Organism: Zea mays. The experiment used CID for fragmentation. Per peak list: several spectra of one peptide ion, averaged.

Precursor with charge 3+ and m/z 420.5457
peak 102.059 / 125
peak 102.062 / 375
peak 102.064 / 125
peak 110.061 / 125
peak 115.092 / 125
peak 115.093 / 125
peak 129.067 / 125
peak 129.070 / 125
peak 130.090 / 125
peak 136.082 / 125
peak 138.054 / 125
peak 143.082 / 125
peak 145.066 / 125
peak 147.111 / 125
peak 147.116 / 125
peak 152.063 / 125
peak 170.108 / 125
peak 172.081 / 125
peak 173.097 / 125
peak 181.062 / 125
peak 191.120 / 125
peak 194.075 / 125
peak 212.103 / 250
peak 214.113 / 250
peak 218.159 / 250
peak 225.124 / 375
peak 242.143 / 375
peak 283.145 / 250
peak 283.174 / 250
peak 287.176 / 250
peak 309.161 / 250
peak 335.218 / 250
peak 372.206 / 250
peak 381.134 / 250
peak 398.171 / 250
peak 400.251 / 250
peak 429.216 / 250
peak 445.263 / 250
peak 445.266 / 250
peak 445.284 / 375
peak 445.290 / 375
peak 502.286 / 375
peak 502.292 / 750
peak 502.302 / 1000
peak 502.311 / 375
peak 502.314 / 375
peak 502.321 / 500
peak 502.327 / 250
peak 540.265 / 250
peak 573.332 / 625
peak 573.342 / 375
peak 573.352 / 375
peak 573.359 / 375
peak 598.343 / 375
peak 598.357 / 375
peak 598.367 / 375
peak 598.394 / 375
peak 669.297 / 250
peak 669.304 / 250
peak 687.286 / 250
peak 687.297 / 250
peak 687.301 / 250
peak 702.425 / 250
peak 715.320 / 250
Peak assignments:
| m/z | ion |
|---|---|
| 502.302 | y6 |
| 573.332 | y7 |
| 445.284 | y5 |
| 214.113 | b3 |
| 283.145 | b4-18 |
| 287.176 | y7^2 |
| 429.216 | b6 |
| 669.297 | b8-18 |
| 687.297 | b8 |
| 130.090 | y1-17 |
| 143.082 | b2 |
| 147.111 | y1 |
Assignment: AAASAGEEAGGGLAK (firm)
Modified residues: none
Formula: C51H86N16O21
Explained intensity: 23%
Bond coverage: 7 of 14
Residues whose order the peaks leave open: S4-G6, G11-A14